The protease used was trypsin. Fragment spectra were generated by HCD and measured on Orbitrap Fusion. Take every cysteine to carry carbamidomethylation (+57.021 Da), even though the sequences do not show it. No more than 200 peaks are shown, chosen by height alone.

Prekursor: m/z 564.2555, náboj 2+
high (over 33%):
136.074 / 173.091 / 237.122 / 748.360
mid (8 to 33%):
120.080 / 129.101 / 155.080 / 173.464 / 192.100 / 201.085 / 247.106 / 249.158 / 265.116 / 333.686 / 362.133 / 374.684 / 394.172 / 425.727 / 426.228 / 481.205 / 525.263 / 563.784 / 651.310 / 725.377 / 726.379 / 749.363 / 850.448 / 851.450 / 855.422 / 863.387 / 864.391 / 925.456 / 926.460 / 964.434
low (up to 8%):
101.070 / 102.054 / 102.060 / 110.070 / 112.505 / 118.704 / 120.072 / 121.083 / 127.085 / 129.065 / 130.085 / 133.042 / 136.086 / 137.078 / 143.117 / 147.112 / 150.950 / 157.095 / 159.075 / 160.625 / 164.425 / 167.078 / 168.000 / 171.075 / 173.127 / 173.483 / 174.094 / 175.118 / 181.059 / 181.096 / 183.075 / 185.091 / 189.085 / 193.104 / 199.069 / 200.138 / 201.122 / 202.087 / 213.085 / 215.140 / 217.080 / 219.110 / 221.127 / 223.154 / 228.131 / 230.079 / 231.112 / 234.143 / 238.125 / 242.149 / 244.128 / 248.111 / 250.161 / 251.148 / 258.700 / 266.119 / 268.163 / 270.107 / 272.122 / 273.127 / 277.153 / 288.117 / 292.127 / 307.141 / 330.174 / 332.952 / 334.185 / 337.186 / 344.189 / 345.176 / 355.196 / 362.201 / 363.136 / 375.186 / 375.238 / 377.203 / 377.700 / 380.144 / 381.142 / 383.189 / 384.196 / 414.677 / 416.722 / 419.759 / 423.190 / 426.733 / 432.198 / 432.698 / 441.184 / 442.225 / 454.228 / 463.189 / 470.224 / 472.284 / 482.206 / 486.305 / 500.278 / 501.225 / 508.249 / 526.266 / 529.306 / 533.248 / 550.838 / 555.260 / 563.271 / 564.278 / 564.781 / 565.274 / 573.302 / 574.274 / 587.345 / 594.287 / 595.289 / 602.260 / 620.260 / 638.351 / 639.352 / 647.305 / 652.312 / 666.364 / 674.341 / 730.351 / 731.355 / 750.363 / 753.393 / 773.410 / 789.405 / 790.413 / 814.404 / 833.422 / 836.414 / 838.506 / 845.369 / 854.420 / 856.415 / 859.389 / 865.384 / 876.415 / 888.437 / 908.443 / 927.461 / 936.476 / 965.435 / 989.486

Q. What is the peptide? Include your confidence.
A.
1) YTDPGLSSCK (0.99)

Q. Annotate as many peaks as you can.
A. 127.085 (internal PG-28); 129.101 (y1-18); 130.085 (y1-17); 133.042 (imm(C(cam))); 136.074 (imm(Y)); 137.078 (imm(Y) iso1); 147.112 (y1); 155.080 (internal PG); 173.127 (internal LS-28); 185.091 (internal DP-28); 189.085 (internal TD-28); 199.069 (internal TD-18); 201.122 (internal LS); 213.085 (internal DP); 217.080 (internal TD); 237.122 (a2); 238.125 (a2 iso1); 247.106 (b2-18); 248.111 (b2-18 iso1); 265.116 (b2); 266.119 (b2 iso1); 268.163 (internal PGL); 270.107 (internal DPG); 307.141 (y2); 345.176 (internal GLSS); 355.196 (internal PGLS); 362.133 (b3-18); 363.136 (b3-18 iso1); 374.684 (y7^2); 375.186 (y7^2 iso1); 380.144 (b3); 383.189 (internal DPGL); 384.196 (internal DPGL iso1); 394.172 (y3); 423.190 (y8-18^2); 432.198 (y8^2); 442.225 (internal PGLSS); 463.189 (y4-18); 481.205 (y4); 482.206 (y4 iso1); 594.287 (y5); 595.289 (y5 iso1); 602.260 (internal PGLSSC); 647.305 (b6); 651.310 (y6); 652.312 (y6 iso1); 730.351 (y7-18); 731.355 (y7-18 iso1); 748.360 (y7); 749.363 (y7 iso1); 750.363 (y7 iso2); 845.369 (y8-18); 863.387 (y8); 864.391 (y8 iso1); 964.434 (y9); 965.435 (y9 iso1)
Apparently also in the isolation window: AEAESLYQSK [z=2] - 201.085 (b2); 234.143 (y2); 272.122 (b3); 362.201 (y3); 525.263 (y4); 638.351 (y5); 725.377 (y6); 854.420 (y7); 925.456 (y8)